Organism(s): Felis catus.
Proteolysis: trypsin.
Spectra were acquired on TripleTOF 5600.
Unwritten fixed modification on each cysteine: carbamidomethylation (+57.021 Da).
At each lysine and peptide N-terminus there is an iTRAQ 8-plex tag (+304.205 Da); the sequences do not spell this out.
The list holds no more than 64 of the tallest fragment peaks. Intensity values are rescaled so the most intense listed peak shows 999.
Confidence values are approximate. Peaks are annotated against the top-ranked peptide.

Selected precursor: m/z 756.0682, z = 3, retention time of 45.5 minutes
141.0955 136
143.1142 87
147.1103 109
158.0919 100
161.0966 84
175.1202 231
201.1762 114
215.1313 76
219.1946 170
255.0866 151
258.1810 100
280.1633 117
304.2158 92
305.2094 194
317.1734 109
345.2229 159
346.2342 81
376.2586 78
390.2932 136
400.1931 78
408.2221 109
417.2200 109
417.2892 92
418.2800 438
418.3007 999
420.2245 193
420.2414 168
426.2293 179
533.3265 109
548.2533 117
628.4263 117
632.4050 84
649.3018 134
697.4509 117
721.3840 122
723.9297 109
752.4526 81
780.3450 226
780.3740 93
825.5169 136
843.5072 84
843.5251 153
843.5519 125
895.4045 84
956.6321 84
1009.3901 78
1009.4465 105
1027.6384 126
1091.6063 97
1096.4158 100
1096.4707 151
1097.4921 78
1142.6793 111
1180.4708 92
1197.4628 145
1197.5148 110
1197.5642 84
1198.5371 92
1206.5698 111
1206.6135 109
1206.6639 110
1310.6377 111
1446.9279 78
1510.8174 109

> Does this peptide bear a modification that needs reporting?
No modification to report.

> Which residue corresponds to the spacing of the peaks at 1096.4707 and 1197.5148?
Here the gap is 101.0441, a match for threonine (T) with its residue mass of 101.0477.

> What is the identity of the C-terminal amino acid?
Arginine, R.

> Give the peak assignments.
175.1202: y1, 417.2200: y3, 548.2533: y4, 649.3018: y5, 780.3450: y6, 1096.4707: y9, 1197.5148: y10, 418.3007: b1, 628.4263: b3, 843.5251: b5, 158.0919: y1-NH3, 400.1931: y3-NH3, 1180.4708: y10-NH3, 697.4509: b4-H2O, 825.5169: b5-H2O

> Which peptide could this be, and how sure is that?
IPLSQLLTSNDMTMNQR, very high

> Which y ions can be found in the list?
y1, y3, y4, y5, y6, y9 and y10.